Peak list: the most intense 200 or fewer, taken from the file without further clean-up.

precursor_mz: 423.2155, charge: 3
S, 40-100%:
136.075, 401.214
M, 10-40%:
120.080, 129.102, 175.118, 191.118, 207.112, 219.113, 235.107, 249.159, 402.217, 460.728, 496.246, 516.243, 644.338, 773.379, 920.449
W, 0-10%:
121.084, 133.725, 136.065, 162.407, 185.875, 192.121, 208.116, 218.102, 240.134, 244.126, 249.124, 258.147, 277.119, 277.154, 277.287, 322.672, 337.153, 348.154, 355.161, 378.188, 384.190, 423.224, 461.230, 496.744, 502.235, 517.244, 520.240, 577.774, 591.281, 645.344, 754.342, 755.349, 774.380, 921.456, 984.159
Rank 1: IYAFEKDPER
How sure: firm, 99%
Formula: C58H86N14O18; Matched intensity: 89%; Backbone bonds with an ion: 8 of 9; Protein's organism: Saccharomyces cerevisiae; Measured neutral mass: 1266.625 Da; Order not shown by the fragments: P8-E9
Interpreted peaks: 175.12 [y1]; 401.21 [y3]; 516.24 [y4]; 644.34 [y5]; 322.67 [y5²⁺]; 773.38 [y6]; 920.45 [y7]; 460.73 [y7²⁺]; 496.25 [y8²⁺]; 577.77 [y9²⁺]; 277.15 [b2]; 384.19 [y3-NH3]; 378.19 [y6-H2O²⁺]; 249.16 [a2]; 191.12 [int AF-CO]; 207.11 [int YA-CO]; 219.11 [int AF]; 235.11 [int YA]; 240.13 [int EK-H2O]; 249.12 [int FE-CO]; 258.15 [int EK]; 277.12 [int FE]; 348.15 [int AFE]; 520.24 [int FEKD]; 120.08 [immonium F]; 136.08 [immonium Y]; 121.08 [immonium F+i]; 192.12 [int AF-CO+i]; 208.12 [int YA-CO+i]; 402.22 [y3+i]; 461.23 [y7²⁺+i]; 496.74 [y8²⁺+i]; 517.24 [y4+i]; 645.34 [y5+i]; 774.38 [y6+i]; 921.46 [y7+i]

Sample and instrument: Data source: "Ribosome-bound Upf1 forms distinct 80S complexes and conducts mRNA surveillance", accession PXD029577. Sample origin: Saccharomyces cerevisiae. The study asks when and how the nonsense-mediated mRNA decay factors Upf1, Upf2 and Upf3 associate with ribosomes in yeast. FLAG-tagged wild-type and mutant Upf proteins were immunopurified with their bound ribosomes, and the input and immunopurified ribosome fractions were analysed by mass spectrometry. Biological triplicates of each strain were measured in technical triplicate. The peptides result from digestion with trypsin.